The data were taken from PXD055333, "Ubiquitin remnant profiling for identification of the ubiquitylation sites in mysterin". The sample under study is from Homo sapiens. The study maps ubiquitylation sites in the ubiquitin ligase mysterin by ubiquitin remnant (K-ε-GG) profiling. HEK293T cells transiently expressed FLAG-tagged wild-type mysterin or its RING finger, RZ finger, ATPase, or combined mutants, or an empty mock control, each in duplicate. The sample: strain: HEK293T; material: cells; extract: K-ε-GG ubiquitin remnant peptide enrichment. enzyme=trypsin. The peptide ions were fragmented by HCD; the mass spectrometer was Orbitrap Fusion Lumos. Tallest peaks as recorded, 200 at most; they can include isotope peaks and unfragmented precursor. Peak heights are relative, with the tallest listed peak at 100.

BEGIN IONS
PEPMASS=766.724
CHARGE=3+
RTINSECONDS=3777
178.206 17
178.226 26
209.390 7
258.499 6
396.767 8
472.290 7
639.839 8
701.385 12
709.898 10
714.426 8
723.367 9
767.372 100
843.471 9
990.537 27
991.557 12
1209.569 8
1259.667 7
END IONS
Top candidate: KSSGEIVYC(cam)GQVFEK(gg)SPLR
Posterior probability: 90%
Modified residues: carbamidomethylation on C9 and a diglycine remnant of ubiquitin on K15
Matched intensity: 26%
Cleavages seen: 6 of 18
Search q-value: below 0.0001
Source protein: Large ribosomal subunit protein eL20 (RPL18A, Q02543)
Residues: 56-74
Taxon: Homo sapiens
Precursor neutral mass: 2297.150 Da
Residues whose order the peaks leave open: K1-V7, Y8-Q11, S16-R19
Explained peaks: 472.290 y4, 701.385 b7, 714.426 y5, 843.471 y6, 990.537 y7, 1209.569 b11